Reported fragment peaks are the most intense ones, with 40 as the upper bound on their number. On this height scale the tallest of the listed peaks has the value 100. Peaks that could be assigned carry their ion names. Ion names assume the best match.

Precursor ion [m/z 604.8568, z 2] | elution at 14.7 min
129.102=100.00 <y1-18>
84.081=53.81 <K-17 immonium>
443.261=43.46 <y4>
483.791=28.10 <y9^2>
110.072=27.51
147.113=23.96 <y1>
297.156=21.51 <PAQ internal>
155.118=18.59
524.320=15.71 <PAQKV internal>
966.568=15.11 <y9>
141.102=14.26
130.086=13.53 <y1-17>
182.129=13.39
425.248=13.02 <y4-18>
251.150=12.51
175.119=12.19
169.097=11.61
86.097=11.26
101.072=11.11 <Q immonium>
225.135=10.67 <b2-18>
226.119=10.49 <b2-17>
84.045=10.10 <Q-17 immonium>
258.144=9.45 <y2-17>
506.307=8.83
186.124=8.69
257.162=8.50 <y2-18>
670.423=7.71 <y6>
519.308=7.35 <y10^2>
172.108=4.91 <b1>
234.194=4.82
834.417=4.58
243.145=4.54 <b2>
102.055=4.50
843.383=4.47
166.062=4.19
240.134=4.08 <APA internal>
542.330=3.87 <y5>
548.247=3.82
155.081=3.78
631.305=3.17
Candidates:
  (carb)-KAPAQKVPAQK | 99%
Calculated mass: 1207.7037 Da
Precursor error: -3.9 ppm
Share of listed intensity explained: 71%
Protein match: Large ribosomal subunit protein eL14 (RPL14, P50914)
Protein's organism: Homo sapiens
Neutral mass: 1207.699 Da
Stretches of unproven order: P3-Q5, P8-Q10

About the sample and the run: Sample organism: Homo sapiens. Sample conditions: material: lung tissue; clinical group: lung squamous cell carcinoma tumor; method: label-free LC-MS/MS, Q Exactive, basic reversed-phase fractionation; fraction: bRPLC fraction 06. The proteins had been digested by trypsin. Fragment ions were generated by HCD.